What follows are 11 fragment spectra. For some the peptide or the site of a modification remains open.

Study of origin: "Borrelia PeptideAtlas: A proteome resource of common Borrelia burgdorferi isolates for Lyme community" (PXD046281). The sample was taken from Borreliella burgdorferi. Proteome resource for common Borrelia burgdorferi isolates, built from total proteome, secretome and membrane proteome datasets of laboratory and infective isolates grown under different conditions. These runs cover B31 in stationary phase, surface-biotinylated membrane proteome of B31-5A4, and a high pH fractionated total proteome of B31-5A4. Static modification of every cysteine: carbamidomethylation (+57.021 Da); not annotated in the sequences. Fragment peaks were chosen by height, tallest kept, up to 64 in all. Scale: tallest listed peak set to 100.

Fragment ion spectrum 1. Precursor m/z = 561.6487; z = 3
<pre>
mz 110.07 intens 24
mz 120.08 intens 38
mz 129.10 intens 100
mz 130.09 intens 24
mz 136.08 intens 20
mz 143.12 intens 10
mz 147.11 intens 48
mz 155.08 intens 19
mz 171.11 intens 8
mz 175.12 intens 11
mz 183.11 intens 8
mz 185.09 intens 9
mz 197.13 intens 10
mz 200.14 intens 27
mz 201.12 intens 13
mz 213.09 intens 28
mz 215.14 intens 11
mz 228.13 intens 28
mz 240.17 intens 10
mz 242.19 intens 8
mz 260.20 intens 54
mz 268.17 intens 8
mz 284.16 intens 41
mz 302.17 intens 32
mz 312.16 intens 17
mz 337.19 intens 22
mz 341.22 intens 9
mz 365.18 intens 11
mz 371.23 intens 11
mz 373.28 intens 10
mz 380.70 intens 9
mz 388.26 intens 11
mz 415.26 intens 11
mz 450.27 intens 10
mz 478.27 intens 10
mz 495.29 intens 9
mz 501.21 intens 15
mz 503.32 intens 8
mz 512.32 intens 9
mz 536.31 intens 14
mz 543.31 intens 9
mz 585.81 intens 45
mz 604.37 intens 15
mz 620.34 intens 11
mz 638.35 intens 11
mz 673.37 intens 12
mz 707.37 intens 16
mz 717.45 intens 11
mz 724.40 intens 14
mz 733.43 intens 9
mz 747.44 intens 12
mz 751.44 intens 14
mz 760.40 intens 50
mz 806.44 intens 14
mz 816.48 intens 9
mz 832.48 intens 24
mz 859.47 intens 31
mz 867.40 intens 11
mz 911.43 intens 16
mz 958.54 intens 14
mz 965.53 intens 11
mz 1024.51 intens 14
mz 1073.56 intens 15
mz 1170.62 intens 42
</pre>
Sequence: unassigned
Neutral mass: 1681.924 Da

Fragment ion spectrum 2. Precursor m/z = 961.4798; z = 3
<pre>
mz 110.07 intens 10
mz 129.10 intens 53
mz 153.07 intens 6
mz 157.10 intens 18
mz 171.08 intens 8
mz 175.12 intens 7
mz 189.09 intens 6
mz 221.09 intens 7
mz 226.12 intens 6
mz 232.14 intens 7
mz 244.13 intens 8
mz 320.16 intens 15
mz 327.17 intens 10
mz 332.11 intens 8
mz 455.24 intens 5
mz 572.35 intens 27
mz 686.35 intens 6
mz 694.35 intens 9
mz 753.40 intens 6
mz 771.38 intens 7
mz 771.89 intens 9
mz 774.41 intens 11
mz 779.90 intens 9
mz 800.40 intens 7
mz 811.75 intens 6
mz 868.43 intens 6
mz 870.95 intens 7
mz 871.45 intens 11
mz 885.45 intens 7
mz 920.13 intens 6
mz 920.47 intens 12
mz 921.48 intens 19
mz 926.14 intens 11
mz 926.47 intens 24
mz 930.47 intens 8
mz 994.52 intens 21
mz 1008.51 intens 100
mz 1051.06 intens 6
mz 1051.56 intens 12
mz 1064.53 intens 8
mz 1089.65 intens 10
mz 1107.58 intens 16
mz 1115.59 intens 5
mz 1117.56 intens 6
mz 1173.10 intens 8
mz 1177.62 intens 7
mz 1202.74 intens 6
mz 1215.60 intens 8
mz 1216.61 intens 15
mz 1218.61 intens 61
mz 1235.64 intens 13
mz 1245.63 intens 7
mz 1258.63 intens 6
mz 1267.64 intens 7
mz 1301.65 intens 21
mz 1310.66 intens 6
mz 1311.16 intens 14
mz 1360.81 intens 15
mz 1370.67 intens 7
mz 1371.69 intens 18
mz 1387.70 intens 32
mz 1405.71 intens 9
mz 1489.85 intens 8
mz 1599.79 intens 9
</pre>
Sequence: no confident match
Neutral mass: 2881.418 Da

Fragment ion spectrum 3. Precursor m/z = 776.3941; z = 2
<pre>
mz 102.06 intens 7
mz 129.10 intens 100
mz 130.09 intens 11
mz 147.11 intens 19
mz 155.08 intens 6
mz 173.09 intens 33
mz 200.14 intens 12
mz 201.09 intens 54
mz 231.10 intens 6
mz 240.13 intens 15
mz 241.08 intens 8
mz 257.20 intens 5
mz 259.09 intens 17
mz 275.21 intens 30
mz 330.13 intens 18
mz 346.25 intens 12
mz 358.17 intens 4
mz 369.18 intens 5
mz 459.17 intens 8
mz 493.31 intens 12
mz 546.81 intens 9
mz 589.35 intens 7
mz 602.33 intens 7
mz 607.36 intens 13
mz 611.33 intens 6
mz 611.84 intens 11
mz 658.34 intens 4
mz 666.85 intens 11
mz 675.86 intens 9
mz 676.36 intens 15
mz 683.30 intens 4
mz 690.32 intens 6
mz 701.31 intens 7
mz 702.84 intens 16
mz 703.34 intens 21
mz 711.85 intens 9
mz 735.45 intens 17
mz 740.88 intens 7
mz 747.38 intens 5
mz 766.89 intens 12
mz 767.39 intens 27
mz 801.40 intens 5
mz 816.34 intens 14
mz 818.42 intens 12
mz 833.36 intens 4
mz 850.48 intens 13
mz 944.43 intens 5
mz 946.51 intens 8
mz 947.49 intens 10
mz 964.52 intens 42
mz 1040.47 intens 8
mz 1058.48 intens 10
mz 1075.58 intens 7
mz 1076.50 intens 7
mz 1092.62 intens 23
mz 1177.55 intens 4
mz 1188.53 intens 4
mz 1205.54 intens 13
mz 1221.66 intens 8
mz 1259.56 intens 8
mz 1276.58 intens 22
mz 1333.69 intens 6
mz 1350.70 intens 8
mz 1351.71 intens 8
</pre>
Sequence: unknown
Neutral mass: 1550.774 Da

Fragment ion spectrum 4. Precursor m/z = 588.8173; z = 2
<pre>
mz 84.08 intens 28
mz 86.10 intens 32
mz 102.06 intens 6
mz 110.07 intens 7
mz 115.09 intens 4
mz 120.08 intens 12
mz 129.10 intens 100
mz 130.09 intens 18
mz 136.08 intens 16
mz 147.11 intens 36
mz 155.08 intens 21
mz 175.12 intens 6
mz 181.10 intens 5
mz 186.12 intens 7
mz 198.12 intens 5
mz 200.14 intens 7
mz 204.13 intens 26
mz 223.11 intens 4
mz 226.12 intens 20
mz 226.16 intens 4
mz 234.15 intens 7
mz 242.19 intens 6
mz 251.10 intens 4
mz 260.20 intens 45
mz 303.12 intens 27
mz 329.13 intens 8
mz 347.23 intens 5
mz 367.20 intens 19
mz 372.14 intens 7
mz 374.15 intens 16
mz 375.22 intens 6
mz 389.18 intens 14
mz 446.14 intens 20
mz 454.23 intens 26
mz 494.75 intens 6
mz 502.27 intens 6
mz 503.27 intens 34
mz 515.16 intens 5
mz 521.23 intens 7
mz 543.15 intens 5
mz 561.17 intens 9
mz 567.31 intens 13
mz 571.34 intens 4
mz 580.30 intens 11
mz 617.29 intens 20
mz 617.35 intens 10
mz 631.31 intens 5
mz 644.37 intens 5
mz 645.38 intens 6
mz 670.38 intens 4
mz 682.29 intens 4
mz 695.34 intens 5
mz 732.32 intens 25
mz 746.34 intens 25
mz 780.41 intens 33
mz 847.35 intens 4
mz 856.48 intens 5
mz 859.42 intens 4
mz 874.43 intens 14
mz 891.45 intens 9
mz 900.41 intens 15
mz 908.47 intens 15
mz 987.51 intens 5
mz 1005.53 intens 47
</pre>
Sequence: none found
Neutral mass: 1175.620 Da

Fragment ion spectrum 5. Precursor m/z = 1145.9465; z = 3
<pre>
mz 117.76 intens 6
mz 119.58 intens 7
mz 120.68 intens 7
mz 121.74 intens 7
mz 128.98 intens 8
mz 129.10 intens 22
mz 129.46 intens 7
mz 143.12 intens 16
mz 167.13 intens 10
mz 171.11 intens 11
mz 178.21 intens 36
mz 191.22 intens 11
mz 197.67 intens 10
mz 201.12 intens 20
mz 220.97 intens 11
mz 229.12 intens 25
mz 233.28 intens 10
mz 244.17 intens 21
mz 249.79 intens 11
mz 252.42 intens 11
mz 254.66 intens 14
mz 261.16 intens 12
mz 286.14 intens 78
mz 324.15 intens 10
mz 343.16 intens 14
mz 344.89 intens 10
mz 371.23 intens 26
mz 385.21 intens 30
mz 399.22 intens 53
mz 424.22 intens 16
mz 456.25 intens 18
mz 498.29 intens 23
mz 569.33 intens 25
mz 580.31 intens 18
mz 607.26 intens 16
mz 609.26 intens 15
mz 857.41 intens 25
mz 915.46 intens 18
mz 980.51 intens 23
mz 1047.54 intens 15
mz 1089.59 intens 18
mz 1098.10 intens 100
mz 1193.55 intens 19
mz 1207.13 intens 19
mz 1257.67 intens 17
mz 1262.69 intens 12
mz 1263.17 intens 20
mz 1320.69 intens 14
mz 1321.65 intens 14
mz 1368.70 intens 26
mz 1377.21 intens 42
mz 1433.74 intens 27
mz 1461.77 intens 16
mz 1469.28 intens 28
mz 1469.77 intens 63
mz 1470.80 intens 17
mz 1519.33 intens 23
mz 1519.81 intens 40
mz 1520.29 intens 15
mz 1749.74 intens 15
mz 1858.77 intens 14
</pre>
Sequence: no reliable match
Neutral mass: 3434.818 Da

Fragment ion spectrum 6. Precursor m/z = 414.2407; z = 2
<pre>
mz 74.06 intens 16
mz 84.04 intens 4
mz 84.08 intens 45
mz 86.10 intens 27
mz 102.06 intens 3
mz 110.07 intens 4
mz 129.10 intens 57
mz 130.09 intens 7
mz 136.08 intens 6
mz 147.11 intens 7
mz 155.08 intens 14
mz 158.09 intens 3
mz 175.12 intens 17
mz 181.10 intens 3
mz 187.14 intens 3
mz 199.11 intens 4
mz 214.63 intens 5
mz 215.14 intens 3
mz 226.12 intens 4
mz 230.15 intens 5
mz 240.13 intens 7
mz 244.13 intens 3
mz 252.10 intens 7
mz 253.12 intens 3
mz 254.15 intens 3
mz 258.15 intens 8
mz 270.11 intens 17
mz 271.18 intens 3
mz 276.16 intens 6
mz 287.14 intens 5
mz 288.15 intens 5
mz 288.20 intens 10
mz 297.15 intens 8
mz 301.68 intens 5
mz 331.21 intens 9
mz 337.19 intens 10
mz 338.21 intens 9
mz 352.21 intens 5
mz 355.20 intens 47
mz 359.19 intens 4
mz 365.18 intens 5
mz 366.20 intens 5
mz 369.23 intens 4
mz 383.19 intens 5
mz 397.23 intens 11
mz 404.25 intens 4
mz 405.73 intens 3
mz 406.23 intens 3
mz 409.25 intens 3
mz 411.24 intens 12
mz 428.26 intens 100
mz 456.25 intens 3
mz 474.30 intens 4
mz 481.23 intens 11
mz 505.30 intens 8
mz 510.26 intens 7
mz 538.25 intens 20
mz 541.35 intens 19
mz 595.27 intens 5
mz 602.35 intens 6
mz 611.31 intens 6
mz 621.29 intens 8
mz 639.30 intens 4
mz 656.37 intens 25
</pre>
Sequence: none found
Neutral mass: 826.467 Da

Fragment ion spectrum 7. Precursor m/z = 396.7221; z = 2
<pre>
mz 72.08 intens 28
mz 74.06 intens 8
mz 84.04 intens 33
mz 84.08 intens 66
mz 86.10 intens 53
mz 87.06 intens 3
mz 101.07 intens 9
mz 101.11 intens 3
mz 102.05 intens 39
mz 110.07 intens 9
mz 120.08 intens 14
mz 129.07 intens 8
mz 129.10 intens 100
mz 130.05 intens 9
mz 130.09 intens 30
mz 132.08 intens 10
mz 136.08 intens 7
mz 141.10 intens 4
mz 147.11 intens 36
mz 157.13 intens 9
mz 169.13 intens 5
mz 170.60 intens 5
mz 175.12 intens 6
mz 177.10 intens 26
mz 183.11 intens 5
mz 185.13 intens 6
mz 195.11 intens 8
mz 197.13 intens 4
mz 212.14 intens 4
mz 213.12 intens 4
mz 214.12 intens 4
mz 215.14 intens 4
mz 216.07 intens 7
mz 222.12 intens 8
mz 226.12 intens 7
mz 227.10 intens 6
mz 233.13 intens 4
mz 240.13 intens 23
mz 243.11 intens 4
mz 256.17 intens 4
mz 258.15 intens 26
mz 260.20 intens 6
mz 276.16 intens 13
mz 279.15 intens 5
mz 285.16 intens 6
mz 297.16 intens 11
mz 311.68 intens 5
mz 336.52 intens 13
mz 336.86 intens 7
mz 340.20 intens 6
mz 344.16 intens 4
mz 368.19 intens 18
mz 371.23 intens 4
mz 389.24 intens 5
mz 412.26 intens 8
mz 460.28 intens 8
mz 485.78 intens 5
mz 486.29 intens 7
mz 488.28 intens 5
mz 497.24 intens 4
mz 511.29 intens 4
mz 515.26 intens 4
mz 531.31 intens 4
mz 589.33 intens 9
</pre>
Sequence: M(+15.99)IAAIEK at M+1 (0.99)
Elemental formula: C34H62N8O11S
Theoretical neutral mass: 790.4259 Da
Bonds covered: 5 of 6
Neutral mass: 791.430 Da (M+1 peak)
Peaks accounted for:
- 84.04: imm(E-H2O)
- 84.08: imm(K-NH3)
- 86.10: imm(L/I)
- 101.11: imm(K)
- 102.05: imm(E)
- 129.10: y1-H2O
- 130.09: y1-NH3
- 147.11: y1
- 197.13: b2-CH4SO
- 256.17: IAA internal
- 258.15: y2-H2O
- 276.16: y2
- 371.23: y3-H2O
- 389.24: y3
- 460.28: y4
- 531.31: y5

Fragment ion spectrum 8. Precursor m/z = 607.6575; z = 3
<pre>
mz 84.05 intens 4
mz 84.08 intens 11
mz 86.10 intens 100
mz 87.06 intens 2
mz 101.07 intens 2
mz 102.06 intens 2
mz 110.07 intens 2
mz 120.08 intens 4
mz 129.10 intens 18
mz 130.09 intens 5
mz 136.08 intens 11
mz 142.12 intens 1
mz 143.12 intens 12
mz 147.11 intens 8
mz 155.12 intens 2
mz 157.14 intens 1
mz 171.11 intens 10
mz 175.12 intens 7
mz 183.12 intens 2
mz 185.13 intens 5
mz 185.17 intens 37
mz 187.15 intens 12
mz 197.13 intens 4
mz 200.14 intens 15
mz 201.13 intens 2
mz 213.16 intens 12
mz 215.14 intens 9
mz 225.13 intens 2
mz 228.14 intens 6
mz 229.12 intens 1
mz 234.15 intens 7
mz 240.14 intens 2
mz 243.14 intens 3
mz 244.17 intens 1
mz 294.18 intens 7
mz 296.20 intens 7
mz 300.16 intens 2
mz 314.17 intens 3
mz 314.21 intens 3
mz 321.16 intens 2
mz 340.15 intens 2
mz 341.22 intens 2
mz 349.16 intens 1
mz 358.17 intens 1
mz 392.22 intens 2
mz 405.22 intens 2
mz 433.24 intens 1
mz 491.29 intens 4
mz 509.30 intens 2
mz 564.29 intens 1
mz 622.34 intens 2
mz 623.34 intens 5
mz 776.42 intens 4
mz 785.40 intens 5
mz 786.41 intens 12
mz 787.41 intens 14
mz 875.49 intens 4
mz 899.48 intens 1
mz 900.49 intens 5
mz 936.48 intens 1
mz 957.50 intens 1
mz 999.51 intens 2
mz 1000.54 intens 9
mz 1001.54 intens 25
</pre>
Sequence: no peptide assigned
Neutral mass: 1819.951 Da

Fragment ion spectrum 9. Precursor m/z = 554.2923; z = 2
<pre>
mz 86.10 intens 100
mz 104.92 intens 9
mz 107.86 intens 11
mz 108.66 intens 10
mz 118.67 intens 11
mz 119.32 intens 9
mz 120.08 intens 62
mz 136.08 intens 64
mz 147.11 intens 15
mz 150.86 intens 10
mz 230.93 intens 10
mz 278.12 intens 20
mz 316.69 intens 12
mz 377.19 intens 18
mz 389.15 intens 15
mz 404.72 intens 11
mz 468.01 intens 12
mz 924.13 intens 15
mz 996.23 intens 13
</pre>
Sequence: not identified
Neutral mass: 1106.570 Da

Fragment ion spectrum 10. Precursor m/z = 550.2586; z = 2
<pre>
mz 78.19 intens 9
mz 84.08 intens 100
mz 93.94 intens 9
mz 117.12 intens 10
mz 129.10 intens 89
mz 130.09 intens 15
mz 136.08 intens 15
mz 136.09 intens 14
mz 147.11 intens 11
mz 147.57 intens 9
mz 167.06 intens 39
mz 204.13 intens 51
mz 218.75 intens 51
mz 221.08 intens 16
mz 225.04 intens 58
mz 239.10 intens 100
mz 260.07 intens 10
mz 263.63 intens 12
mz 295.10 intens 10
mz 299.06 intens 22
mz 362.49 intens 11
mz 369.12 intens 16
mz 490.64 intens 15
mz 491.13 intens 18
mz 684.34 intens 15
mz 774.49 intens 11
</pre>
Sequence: no reliable match
Neutral mass: 1098.503 Da

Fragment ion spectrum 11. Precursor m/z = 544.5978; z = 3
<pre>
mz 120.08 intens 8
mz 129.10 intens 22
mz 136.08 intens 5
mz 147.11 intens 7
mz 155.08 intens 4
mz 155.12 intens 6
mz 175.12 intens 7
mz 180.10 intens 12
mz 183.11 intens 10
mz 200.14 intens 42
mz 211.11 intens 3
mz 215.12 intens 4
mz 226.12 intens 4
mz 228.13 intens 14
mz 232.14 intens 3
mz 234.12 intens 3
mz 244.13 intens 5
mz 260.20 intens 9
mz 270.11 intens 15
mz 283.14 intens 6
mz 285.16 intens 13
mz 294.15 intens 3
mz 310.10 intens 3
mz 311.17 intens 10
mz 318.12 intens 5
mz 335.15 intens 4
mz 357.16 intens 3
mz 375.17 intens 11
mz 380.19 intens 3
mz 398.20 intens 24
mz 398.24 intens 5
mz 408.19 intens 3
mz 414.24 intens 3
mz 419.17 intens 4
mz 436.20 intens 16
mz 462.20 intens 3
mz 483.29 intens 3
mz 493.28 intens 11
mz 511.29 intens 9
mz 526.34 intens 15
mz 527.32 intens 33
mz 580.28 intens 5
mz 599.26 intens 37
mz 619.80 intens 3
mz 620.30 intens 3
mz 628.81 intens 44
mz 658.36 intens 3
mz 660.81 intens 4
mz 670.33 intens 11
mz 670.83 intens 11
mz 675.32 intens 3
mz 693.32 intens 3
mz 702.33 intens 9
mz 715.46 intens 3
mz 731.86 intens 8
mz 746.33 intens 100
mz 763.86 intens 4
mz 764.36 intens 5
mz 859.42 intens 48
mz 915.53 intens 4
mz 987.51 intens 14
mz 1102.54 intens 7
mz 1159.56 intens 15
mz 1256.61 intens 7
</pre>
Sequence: NLM(+15.99)PGDKIFYTCR at M+1 (0.99)
Elemental formula: C71H111N19O21S2
Theoretical neutral mass: 1629.7643 Da
Bonds covered: 11 of 12
Neutral mass: 1630.772 Da (M+1 peak)
Peaks accounted for:
- 120.08: imm(F)
- 136.08: imm(Y)
- 155.08: PG internal
- 175.12: y1
- 200.14: a2
- 211.11: b2-NH3
- 228.13: b2
- 244.13: DK internal
- 270.11: PGD internal
- 311.17: b3-CH4SO
- 318.12: y2-NH3
- 335.15: y2
- 357.16: b3-H2O
- 375.17: b3
- 398.20: PGDK internal
- 414.24: GDKI internal
- 419.17: y3-NH3
- 436.20: y3
- 511.29: PGDKI internal
- 580.28: y9 2+
- 599.26: y4
- 619.80: y10-H2O 2+
- 620.30: y10-H2O 2+ isotope
- 628.81: y10 2+
- 658.36: PGDKIF internal
- 670.33: y11-CH4SO 2+
- 670.83: y11-CH4SO 2+ isotope
- 693.32: y11-H2O 2+
- 702.33: y11 2+
- 746.33: y5
- 859.42: y6
- 987.51: y7
- 1102.54: y8
- 1159.56: y9
- 1256.61: y10